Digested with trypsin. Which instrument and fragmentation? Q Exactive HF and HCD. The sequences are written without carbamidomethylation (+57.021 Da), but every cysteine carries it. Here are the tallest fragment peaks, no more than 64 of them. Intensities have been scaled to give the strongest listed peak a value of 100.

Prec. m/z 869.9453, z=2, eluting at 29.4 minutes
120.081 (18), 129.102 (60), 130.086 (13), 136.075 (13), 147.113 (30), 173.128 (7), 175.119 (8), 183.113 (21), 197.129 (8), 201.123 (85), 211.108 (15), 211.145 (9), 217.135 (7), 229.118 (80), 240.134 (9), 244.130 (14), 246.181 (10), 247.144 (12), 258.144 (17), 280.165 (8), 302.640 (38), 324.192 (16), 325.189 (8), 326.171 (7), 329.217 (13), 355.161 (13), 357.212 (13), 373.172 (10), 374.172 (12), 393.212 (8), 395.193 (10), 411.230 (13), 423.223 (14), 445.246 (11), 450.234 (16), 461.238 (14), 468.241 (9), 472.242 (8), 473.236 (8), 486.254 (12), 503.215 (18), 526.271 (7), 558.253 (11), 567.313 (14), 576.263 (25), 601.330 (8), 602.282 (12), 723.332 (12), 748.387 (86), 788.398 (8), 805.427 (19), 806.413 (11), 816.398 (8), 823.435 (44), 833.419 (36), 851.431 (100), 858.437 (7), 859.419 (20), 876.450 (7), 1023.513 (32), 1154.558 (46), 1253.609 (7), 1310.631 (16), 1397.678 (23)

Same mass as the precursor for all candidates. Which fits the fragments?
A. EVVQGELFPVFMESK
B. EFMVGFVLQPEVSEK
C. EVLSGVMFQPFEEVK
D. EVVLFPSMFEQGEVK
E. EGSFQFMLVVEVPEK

C - EVLSGVMFQPFEEVK.

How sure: 0.99
Assigned peaks: {"y6": 748.387, "a2": 201.123, "b2": 229.118, "y1-H2O": 129.102, "y9": 1154.558, "y8": 1023.513, "y1": 147.113, "y12": 1397.678, "y7-NH3": 859.419, "y14++": 805.427, "internal-PFEE": 503.215, "imm. F": 120.081, "internal-LSG": 258.144, "b3-H2O": 324.192, "y11": 1310.631, "b2-H2O": 211.108, "b6-H2O": 567.313, "internal-SGV": 244.130, "y1-NH3": 130.086, "y3-H2O": 357.212, "b4-H2O": 411.230, "internal-PFEEV": 602.282, "b5": 486.254, "internal-PFE": 374.172, "y2": 246.181, "internal-LSG-H2O": 240.134, "b5-H2O": 468.241, "y7-H2O": 858.437, "y10": 1253.609, "y7": 876.450}